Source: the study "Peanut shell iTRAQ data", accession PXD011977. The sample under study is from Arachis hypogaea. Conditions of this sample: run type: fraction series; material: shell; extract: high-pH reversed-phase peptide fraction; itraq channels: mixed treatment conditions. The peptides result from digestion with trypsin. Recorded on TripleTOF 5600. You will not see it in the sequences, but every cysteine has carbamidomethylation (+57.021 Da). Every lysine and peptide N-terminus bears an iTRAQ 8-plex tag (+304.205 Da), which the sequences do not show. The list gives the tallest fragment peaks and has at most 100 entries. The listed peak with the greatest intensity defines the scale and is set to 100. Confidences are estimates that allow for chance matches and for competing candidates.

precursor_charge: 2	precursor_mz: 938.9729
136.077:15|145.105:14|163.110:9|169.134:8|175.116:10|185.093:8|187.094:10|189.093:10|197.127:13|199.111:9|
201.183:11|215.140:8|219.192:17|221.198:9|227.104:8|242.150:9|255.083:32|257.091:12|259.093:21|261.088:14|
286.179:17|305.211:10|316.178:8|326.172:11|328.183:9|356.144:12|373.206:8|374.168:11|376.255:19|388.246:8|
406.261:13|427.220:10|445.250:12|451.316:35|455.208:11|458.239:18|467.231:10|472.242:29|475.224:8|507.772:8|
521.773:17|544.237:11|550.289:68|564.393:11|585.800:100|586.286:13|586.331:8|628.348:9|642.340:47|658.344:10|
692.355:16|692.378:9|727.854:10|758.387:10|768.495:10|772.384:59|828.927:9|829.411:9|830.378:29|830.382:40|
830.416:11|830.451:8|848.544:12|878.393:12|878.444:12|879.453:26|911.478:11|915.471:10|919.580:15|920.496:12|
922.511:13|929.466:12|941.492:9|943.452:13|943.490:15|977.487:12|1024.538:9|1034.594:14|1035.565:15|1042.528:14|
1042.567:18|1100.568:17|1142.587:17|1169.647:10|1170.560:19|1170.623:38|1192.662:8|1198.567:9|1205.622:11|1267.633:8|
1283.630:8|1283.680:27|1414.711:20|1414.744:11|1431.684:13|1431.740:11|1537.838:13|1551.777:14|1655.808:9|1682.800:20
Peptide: THDGDIVGAIMELTT
Estimated probability: 99%
Mods: only the fixed ones; Formula: C73[13C]7H133N20[15N]O28S; Calculated monoisotopic mass: 1875.9555 Da; Error: -12.9 ppm; Explained intensity: 34%; Bond coverage: 12 of 14; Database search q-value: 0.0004; Measured neutral mass: 1875.931 Da; Order not shown by the fragments: H2-D3, G4-D5
Identified fragments:
  242.150 internal-GAI
  305.211 intact tag
  328.183 internal-DIV
  406.261 b1
  521.773 b7++
  550.289 b8++
  585.800 b9++
  642.340 b10++
  658.344 b3
  772.384 b12++
  828.927 b13++
  830.382 b5
  879.453 b14++
  943.490 b6
  1024.538 b7-H2O
  1042.528 b7
  1170.623 b9
  1283.680 b10
  1414.744 b11